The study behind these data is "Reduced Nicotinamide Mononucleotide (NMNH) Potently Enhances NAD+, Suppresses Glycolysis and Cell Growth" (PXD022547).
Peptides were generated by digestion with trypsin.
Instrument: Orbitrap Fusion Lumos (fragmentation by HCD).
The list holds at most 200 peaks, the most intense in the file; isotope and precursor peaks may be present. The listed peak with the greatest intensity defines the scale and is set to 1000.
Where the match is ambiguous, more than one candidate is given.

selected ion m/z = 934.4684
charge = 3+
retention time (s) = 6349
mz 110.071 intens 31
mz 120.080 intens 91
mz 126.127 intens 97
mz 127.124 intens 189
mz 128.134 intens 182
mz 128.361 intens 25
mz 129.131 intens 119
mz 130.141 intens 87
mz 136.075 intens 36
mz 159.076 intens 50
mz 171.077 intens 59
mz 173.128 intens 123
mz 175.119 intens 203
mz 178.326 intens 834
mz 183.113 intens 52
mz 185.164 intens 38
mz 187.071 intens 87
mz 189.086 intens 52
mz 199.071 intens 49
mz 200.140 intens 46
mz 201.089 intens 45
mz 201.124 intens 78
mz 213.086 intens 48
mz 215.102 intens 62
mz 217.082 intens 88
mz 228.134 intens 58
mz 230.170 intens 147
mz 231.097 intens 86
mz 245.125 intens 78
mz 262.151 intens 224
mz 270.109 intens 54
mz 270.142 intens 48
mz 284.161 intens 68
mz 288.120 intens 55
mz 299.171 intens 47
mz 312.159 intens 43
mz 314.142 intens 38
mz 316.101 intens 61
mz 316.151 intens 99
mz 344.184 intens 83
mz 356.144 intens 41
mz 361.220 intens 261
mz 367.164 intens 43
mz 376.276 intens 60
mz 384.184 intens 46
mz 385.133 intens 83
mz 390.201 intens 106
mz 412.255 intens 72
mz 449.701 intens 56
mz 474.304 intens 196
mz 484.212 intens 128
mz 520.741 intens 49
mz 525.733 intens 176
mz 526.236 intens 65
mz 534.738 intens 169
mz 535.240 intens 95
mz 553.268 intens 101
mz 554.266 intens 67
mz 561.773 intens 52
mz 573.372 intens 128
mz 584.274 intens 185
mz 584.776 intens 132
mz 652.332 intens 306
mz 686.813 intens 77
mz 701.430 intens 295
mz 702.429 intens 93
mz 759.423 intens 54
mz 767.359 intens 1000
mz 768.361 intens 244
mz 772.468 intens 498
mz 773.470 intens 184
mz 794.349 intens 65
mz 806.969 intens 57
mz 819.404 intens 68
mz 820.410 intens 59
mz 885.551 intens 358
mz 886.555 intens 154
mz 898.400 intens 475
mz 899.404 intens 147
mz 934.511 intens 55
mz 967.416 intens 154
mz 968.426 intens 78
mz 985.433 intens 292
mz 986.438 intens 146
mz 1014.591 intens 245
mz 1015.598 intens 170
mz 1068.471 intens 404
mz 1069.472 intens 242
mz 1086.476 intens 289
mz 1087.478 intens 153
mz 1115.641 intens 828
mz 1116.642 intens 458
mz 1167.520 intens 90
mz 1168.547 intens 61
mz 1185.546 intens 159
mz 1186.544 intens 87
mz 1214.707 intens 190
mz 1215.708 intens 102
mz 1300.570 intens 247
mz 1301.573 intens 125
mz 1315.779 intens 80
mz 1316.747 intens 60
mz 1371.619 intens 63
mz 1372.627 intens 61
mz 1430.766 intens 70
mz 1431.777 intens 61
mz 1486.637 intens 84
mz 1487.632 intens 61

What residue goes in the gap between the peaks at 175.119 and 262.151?
Gap of 87.032 observed, consistent with residue mass 87.032 for serine (S).

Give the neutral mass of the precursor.
The m/z less the proton mass (1.00728), all multiplied by 3, is 2800.383 Da.

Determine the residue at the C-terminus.
R, arginine.

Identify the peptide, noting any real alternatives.
(tmt)-C(cam)YVDMSTVDADTVTELAQVIVSR
Estimated probability: 99%
Not ruled out: nothing close

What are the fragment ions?
reporter at 126.13; reporter at 127.12; reporter at 128.13; reporter at 129.13; reporter at 130.14; imm Y at 136.08; internal DA-CO at 159.08; internal ST-H2O at 171.08; internal TV-CO at 173.13; y1 at 175.12; internal TV-H2O at 183.11; internal DA at 187.07; internal ST at 189.09; internal DT-H2O at 199.07; internal QV-CO at 200.14; internal TV at 201.12; internal TE-H2O at 213.09; internal VD at 215.10; internal DT at 217.08; internal QV at 228.13; cleaved tag at 230.17; internal TE at 231.10; y2-NH3 at 245.13; y2 at 262.15; internal ADT-H2O at 270.11; internal ADT at 288.12; internal AQV at 299.17; internal TVD at 316.15; internal TEL at 344.18; y3 at 361.22; b1 at 390.20; internal LAQV at 412.26; y4 at 474.30; b2 at 553.27; b2 13C at 554.27; y5 at 573.37; b3 at 652.33; y6 at 701.43; y6 13C at 702.43; b4 at 767.36; b4 13C at 768.36; y7 at 772.47; y7 13C at 773.47; y8 at 885.55; y8 13C at 886.56; b5 at 898.40; b5 13C at 899.40; b6-H2O at 967.42; b6-H2O 13C at 968.43; b6 at 985.43; b6 13C at 986.44; y9 at 1014.59; y9 13C at 1015.60; b7-H2O at 1068.47; b7-H2O 13C at 1069.47; b7 at 1086.48; b7 13C at 1087.48; y10 at 1115.64; y10 13C at 1116.64; b8 at 1185.55; b8 13C at 1186.54; y11 at 1214.71; y11 13C at 1215.71; b9 at 1300.57; b9 13C at 1301.57; b10 at 1371.62; b10 13C at 1372.63; b11 at 1486.64; b11 13C at 1487.63

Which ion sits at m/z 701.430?
m/z 701.430 is identified as y6, representing the last 6 residues (QVIVSR), charge 1+.